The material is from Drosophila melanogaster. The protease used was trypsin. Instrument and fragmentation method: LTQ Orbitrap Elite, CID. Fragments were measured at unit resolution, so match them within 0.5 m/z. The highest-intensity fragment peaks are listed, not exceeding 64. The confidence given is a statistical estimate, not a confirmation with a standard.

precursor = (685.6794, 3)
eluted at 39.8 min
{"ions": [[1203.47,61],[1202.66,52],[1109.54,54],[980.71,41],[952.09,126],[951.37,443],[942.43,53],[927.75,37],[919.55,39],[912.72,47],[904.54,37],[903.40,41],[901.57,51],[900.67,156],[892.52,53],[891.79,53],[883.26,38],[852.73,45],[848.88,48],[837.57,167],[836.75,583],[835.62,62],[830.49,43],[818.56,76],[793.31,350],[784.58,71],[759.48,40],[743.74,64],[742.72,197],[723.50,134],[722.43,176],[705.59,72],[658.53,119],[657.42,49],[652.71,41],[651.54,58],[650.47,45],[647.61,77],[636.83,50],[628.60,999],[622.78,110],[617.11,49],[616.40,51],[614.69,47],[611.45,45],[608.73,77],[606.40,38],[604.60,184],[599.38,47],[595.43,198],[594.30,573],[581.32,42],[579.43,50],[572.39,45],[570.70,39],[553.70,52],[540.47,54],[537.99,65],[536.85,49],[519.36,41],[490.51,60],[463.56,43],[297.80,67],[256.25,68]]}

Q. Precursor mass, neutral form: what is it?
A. The calculation (m/z − 1.00728) × 3 returns 2054.016 Da.

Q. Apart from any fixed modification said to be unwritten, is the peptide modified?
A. Nope.

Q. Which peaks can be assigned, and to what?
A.
y5: 594.30
y6: 722.43
y7: 835.62
y9^2: 490.51
y11^2: 604.60
y13^2: 742.72
y14^2: 793.31
y15^2: 836.75
y16^2: 900.67
y17^2: 951.37
b3: 256.25
b6: 572.39
y17-H2O^3: 628.60
b8-H2O: 830.49
b12-H2O: 1202.66
b13-H2O^2: 658.53
y5 M+1: 595.43

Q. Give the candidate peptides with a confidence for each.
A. GPTQSTLYVEGSLQPNHAR (very strong, 99%)

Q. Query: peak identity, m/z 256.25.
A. The ion b3 gives the peak at m/z 256.25; it corresponds to the first 3 residues (GPT), charge 1+.